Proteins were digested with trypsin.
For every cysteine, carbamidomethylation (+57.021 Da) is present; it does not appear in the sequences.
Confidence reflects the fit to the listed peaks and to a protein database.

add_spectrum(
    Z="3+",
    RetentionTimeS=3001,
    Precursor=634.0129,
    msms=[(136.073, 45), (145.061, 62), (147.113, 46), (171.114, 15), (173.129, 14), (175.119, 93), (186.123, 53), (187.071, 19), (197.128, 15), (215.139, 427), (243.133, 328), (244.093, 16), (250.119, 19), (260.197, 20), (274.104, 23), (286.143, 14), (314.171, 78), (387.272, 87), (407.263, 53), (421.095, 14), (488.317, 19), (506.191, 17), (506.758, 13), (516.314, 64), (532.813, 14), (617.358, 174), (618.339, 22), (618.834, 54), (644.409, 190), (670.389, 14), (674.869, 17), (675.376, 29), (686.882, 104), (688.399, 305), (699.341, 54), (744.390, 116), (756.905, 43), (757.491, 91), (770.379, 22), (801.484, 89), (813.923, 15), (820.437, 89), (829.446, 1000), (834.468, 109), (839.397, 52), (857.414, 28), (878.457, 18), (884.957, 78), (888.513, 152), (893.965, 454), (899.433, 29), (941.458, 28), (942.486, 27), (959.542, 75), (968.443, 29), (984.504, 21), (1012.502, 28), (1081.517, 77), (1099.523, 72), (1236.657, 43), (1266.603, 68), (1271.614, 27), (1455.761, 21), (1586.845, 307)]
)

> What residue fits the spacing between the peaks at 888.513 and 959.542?
The step is 71.029; alanine (A) has residue mass 71.037 and matches it.

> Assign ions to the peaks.
175.119 [y1+ +R] | 387.272 [y3+ +LV] | 516.314 [y4+ +E] | 617.358 [y5+ +T] | 688.399 [y6+ +A] | 801.484 [y7+ +L] | 888.513 [y8+ +S] | 959.542 [y9+ +A] | 686.882 [y12++ +REQ] | 744.390 [y13++ +D] | 1586.845 [y14+ +V] | 829.446 [y15++ +A] | 893.965 [y16++ +E] | 243.133 [b2+ +IE] | 314.171 [b3+ +A] | 941.458 [b8+] | 1012.502 [b9+ +A] | 506.758 [b9++] | 1099.523 [b10+ +S] | 813.923 [b15++] | 670.389 [y6-H2O+] | 820.437 [y15-H2O++] | 884.957 [y16-H2O++] | 1081.517 [b10-H2O+] | 215.139 [a2+] | 984.504 [a9+] | 171.114 [int AV]

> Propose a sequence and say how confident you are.
IEAVDREQASLATELVR
Estimated probability: 90%
Lower-ranked matches: -

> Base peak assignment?
m/z 829.446, ion y15++, the last 15 residues (AVDREQASLATELVR), charge 2+.

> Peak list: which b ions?
b2, b3, b8, b9, b10 and b15.